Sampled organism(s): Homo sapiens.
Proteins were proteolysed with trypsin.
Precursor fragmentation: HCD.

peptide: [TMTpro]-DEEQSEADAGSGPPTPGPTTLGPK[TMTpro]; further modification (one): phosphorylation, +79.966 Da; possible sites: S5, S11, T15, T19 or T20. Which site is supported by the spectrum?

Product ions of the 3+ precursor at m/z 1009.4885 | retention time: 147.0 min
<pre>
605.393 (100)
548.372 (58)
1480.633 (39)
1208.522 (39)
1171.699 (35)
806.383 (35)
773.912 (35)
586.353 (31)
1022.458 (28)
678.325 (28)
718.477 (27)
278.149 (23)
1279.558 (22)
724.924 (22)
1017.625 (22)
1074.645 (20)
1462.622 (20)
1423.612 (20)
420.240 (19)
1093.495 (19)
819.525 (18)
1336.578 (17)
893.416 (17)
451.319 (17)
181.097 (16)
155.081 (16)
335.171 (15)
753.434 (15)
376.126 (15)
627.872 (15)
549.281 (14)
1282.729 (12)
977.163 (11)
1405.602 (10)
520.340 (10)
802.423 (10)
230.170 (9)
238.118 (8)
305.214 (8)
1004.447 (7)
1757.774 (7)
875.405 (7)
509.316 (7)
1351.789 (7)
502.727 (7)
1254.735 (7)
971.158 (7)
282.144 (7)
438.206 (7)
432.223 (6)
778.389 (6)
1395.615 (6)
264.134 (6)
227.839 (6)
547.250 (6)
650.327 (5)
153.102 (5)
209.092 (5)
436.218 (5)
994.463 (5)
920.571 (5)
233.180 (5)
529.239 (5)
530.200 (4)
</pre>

T15 bears the modification, and the peptide is [TMTpro]-DEEQSEADAGSGPPT[Phospho]PGPTTLGPK[TMTpro]. T15 fits y12++ at 773.912, b11 at 1423.612 and b12 at 1480.633; the alternative, S11, fails to. The evidence from y9++ at 586.353, y7 at 1017.625 and y9 at 1171.699 fits T15 and not T19. T15 fits y9++ at 586.353, y7 at 1017.625 and y9 at 1171.699; the alternative, T20, fails to.

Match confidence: almost certain, 99%
Matched peaks: y3 at 605.393 | y2 at 548.372 | b12 at 1480.633 | b8 at 1208.522 | y9 at 1171.699 | b4 at 806.383 | y12++ at 773.912 | y9++ at 586.353 | b6 at 1022.458 | b3 at 678.325 | y4 at 718.477 | b9 at 1279.558 | y12-H3PO4++ at 724.924 | y7 at 1017.625 | y8 at 1074.645 | b12-H2O at 1462.622 | b11 at 1423.612 | b1 at 420.240 | b7 at 1093.495 | y5 at 819.525 | b10 at 1336.578 | b5 at 893.416 | y1 at 451.319 | int(GP) at 155.081 | y13-H3PO4++ at 753.434 | int(PPT[Phospho]) at 376.126 | y10-H3PO4++ at 627.872 | b2 at 549.281 | b11-H2O at 1405.602 | y13++ at 802.423 | tag ion at 305.214 | b6-H2O at 1004.447 | b15-H3PO4 at 1757.774 | b5-H2O at 875.405 | y7++ at 509.316 | y11-H3PO4 at 1351.789 | y10-H3PO4 at 1254.735 | a4 at 778.389 | a11 at 1395.615 | a3 at 650.327 | a6 at 994.463 | y6 at 920.571 | int(PPT[Phospho]PG) at 530.200